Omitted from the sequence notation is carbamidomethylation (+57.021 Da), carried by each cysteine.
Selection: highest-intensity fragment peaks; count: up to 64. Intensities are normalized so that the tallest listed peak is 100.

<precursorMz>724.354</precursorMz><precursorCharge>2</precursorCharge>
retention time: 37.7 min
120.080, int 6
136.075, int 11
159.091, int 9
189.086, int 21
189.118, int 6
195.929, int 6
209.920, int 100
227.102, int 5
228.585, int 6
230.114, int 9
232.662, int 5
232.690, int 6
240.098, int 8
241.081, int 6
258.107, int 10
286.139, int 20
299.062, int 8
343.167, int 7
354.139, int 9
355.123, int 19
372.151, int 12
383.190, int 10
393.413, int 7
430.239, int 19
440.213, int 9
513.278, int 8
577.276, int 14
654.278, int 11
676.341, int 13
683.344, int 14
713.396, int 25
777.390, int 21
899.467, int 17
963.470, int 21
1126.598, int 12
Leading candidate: QENLWTVM[+15.9949]PTGR 99%
Modified residues: oxidation on M8
Theoretical neutral mass: 1446.6925 Da
Explained intensity: 50%
Cleavages seen: 7 of 11
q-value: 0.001
Protein: Peptidase S9 prolyl oligopeptidase catalytic domain-containing protein (DDB_G0293204, Q54C12)
Protein's organism: Dictyostelium discoideum
Residues whose order the peaks leave open: Q1-E2, P9-R12
Assigned peaks:
ion	m/z
y4	430.239
y5	577.276
y6	676.341
y7	777.390
y8	963.470
b2	258.107
b3	372.151
y5-CH4SO	513.278
y7-CH4SO	713.396
y8-CH4SO	899.467
y10-CH4SO	1126.598
b2-H2O	240.098
b2-NH3	241.081
b3-H2O	354.139
b3-NH3	355.123
b5-NH3	654.278
a2	230.114
immonium W	159.091

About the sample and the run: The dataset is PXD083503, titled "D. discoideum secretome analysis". This sample is of Dictyostelium discoideum origin. Recorded for this sample: material: culture supernatant (secretome); treatment: starvation; time: 6 h; medium: phosphate buffer-sorbitol with 100 µM CaCl2. The enzyme used for digestion was trypsin. These spectra were measured on Q Exactive.